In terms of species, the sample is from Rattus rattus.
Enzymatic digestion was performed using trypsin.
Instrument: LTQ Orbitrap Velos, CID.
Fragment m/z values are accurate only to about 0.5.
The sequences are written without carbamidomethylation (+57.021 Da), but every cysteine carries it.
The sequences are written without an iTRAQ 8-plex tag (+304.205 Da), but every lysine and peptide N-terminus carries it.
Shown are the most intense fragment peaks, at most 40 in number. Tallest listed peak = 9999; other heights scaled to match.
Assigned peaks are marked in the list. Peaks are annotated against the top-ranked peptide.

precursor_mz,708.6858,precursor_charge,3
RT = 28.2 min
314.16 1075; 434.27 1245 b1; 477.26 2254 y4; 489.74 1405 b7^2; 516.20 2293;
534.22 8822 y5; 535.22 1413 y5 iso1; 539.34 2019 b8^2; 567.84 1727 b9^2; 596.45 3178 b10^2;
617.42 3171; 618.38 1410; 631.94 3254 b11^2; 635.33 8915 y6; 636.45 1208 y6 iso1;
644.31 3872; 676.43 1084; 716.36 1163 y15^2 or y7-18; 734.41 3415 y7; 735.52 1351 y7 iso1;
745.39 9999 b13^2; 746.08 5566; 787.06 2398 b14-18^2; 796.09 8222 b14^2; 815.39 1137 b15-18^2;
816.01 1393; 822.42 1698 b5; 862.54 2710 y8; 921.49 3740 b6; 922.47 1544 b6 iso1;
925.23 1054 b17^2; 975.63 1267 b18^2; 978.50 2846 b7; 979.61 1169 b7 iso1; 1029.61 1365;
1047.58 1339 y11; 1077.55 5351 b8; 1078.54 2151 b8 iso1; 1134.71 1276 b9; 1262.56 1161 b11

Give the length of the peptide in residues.
19 amino acid residues.

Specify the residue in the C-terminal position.
It is arginine (R).

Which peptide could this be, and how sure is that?
EDGSEVGVGGAQVTGSNTR
Reliability: very high, 99%
Next best: -

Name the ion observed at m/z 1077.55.
m/z 1077.55 is labelled b8, which refers to the first 8 residues (EDGSEVGV), charge 1+.

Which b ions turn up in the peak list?
b1, b5, b6, b7, b8, b9, b10, b11, b13, b14, b17 and b18.

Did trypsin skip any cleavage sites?
None present.

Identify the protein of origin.
Cullin-3 (Cul3, B5DF89, Rattus norvegicus), residues 570 to 588.